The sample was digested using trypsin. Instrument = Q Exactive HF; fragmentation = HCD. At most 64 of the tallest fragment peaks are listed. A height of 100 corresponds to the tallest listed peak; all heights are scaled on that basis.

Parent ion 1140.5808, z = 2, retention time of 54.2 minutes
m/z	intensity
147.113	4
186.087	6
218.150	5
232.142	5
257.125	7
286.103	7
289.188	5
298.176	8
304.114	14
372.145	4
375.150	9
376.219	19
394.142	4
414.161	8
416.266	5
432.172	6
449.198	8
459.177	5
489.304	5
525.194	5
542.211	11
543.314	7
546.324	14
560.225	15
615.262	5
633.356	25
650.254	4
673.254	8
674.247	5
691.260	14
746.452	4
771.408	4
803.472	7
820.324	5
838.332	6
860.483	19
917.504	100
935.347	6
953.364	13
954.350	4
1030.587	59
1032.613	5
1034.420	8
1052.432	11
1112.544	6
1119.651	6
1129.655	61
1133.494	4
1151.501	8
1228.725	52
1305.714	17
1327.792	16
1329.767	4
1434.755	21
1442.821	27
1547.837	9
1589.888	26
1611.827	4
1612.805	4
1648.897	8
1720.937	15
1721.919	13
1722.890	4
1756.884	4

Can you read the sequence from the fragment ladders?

At charge 2+, a precursor m/z of 1140.5808 gives a neutral mass of 2279.147 Da.

Beginning at water plus a proton (19.018), read the y ions from the C-terminus:
y1 147.113: +128.095 = K
y2 218.150: +71.037 = A
y3 289.188: +71.038 = A
y4 376.219: +87.031 = S
y5 489.304: +113.085 = L/I
y6 546.324: +57.020 = G
y7 633.356: +87.032 = S
y 860.483: +227.127 = possibly A + R, or L/I + N, or Q + V (order not shown)
y 917.504: +57.021 = G
y 1030.587: +113.083 = L/I
y 1129.655: +99.068 = V
y 1228.725: +99.070 = V
y 1327.792: +99.067 = V
y 1442.821: +115.029 = D
y 1589.888: +147.067 = F
y 1720.937: +131.049 = M
Step from the final y ion to the whole peptide (MH+): 559.22 = an unresolved gap

Reading the b ions from the N-terminus, with a proton (1.007) as the start:
b 304.114: +303.107 = an unresolved gap
b 375.150: +71.036 = A
b 432.172: +57.022 = G
b 560.225: +128.053 = Q
b 838.332: +278.107 = possibly D + Y, or F + M (order not shown)
b 953.364: +115.032 = D
b 1052.432: +99.068 = V
b 1151.501: +99.069 = V

Combined: [303.107 Da]AGQMFDVVVLG[227.127 Da]SGLSAAK. These steps give only the mass of each gap. L stands for leucine or isoleucine, which have the same mass.

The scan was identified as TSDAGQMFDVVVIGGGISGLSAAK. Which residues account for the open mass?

- TSD: calculated 303.107, observed 303.107
- GGI: calculated 227.127, observed 227.127
Total: 2279.147 Da calculated, 2279.147 Da from the precursor.

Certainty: 99%
Fragment assignments: 147.113: y1, 186.087: internal GQ, 218.150: y2, 257.125: internal AGQ, 286.103: b3-H2O, 289.188: y3, 304.114: b3, 375.150: b4, 376.219: y4, 394.142: internal MFD, 414.161: b5-H2O, 432.172: b5, 489.304: y5, 546.324: y6, 560.225: b6, 633.356: y7, 673.254: b7-H2O, 674.247: b7-NH3, 820.324: b8-H2O, 838.332: b8, 860.483: y10, 917.504: y11, 935.347: b9-H2O, 953.364: b9, 1030.587: y12, 1034.420: b10-H2O, 1052.432: b10, 1129.655: y13, 1133.494: b11-H2O, 1151.501: b11, 1228.725: y14, 1327.792: y15, 1442.821: y16, 1589.888: y17, 1720.937: y18